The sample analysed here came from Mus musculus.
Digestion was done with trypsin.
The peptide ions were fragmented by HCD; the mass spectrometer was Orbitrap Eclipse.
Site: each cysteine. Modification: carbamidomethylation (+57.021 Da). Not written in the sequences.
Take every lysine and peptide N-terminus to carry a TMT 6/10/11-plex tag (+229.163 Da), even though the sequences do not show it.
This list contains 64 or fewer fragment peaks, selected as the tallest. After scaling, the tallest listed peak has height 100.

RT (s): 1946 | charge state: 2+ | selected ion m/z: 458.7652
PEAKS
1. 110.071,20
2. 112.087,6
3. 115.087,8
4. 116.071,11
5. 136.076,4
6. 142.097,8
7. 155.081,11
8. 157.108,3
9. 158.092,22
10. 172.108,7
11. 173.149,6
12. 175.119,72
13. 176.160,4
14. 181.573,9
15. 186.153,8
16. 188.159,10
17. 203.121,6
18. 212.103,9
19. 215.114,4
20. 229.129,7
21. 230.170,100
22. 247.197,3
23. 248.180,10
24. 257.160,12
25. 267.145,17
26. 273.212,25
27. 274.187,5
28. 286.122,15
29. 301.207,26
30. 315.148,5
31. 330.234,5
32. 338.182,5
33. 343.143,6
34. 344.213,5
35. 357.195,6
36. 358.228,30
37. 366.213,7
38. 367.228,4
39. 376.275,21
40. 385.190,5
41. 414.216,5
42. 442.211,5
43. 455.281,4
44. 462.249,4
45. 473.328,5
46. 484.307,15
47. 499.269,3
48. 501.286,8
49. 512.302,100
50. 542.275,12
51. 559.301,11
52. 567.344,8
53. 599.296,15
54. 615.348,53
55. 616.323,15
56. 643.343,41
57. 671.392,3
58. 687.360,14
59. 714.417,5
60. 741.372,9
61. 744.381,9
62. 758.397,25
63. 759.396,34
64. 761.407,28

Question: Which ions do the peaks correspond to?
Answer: y1 +R = 175.119 | y2 +V = 274.187 | y4 +GM = 462.249 | y5 +P = 559.301 | y6 +G = 616.323 | b1 +A = 301.207 | b2 +G = 358.228 | b3 +P = 455.281 | b4 +G = 512.302 | b5 +M = 643.343 | y1-H2O = 157.108 | y1-NH3 = 158.092 | y2-NH3 = 257.160 | y5-NH3 = 542.275 | y6-NH3 = 599.296 | a1 = 273.212 | a2 = 330.234 | a4 = 484.307 | a5 = 615.348 | GP internal = 155.081 | GPG internal = 212.103 | PGM internal = 286.122 | GPGM internal = 343.143 | PGMV internal = 385.190 | Imm-R-NH3 = 112.087 | cleaved tag = 230.170

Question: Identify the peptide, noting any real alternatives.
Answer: {"AGPGMVR": "confident, 99%"}